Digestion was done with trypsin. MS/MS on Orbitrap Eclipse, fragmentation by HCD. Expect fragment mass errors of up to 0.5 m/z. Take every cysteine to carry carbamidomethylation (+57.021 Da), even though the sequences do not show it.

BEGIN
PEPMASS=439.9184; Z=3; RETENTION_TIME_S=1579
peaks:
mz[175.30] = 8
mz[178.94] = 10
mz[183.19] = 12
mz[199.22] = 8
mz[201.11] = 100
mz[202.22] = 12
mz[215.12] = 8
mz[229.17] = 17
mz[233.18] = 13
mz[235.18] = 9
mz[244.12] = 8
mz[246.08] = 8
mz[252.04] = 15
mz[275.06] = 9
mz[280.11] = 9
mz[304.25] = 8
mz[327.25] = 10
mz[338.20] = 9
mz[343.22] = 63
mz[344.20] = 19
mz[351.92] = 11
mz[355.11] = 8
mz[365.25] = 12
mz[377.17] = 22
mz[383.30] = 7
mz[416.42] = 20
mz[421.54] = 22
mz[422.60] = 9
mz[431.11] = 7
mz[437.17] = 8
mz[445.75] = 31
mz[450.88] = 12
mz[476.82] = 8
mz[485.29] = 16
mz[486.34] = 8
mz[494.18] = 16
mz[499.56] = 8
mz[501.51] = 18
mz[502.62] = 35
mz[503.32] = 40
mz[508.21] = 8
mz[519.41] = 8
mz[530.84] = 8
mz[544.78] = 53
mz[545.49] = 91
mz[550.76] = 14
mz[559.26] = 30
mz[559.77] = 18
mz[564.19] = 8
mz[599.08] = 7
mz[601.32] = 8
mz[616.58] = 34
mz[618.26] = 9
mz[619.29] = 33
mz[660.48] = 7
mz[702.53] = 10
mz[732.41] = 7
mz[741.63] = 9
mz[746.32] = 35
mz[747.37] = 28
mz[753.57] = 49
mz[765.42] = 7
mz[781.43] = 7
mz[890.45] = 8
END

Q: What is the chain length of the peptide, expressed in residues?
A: Length: 12 residues.

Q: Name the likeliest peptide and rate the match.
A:
- SLINHHLSGLAR	high

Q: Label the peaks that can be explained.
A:
* 175.30 = y1
* 183.19 = b2-H2O
* 201.11 = b2
* 235.18 = b6+++
* 351.92 = b6++
* 416.42 = y4
* 445.75 = y8++
* 502.62 = y9++
* 503.32 = y5
* 559.26 = y10++
* 616.58 = y6
* 702.53 = b6
* 753.57 = y7
* 890.45 = y8

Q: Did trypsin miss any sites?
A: It has none.

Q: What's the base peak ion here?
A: The ion b2 gives the peak at m/z 201.11; it corresponds to the first 2 residues (SL), charge 1+.

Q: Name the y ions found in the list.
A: y1, y4, y5, y6, y7, y8, y9 and y10.

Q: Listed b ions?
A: b2 and b6.